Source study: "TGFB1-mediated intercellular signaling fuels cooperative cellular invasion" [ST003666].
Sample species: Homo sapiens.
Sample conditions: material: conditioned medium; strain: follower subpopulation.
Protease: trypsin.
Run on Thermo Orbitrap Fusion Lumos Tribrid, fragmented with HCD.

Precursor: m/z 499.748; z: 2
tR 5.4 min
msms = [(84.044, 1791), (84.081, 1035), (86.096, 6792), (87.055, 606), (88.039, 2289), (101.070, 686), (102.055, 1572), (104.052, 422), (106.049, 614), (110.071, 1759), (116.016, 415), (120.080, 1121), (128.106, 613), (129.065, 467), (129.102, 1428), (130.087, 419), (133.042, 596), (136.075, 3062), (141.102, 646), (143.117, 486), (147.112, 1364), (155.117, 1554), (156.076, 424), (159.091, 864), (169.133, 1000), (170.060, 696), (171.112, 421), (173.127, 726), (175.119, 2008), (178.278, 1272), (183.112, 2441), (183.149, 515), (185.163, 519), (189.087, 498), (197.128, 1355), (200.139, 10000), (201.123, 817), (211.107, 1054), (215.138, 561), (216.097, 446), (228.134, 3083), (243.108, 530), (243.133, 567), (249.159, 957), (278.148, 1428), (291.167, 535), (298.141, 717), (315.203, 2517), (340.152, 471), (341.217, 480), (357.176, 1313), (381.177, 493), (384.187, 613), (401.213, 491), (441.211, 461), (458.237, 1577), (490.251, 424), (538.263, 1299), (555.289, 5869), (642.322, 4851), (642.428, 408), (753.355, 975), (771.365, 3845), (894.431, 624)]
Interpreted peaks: [(175.119, "y1 +R"), (401.213, "y3 +PE"), (458.237, "y4 +G"), (555.289, "y5 +P"), (278.148, "y5++"), (642.322, "y6 +S"), (771.365, "y7 +E"), (228.134, "b2 +NL"), (357.176, "b3 +E"), (384.187, "y3-NH3"), (441.211, "y4-NH3"), (538.263, "y5-NH3"), (753.355, "y7-H2O"), (211.107, "b2-NH3"), (340.152, "b3-NH3"), (87.055, "a1"), (200.139, "a2"), (215.138, "LE-CO internal"), (243.133, "LE internal"), (381.177, "PGPE internal"), (84.044, "Imm-E-H2O"), (86.096, "Imm-L/I"), (102.055, "Imm-E")]
Candidate: NLESPGPER (0.99)
Chemical formula: C41H67N13O16
Calculated monoisotopic mass: 997.4829 Da
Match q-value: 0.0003
From protein: Neurosecretory protein VGF (VGF, O15240)
Position in protein: 196-204
Residues the ladder does not order: N1-L2, P7-E8